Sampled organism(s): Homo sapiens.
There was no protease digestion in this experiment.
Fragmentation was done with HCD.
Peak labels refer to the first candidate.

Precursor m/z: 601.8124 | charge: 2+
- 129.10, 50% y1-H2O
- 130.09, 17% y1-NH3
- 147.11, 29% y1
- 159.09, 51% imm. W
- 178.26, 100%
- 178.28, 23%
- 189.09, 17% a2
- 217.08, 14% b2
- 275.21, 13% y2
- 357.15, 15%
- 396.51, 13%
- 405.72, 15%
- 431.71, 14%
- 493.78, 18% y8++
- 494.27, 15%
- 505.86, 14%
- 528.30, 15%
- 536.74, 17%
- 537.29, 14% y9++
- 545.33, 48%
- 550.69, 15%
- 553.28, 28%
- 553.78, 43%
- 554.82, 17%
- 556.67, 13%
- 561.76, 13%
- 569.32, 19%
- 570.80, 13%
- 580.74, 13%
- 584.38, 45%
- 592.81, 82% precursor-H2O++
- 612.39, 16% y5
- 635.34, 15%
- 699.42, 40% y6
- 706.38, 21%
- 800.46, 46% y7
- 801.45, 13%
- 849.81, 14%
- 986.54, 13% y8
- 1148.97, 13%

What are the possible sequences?
1. ESWTSHTVKK	confident

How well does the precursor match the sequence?
The calculated m/z is 601.8118, so the error is +0.9 ppm.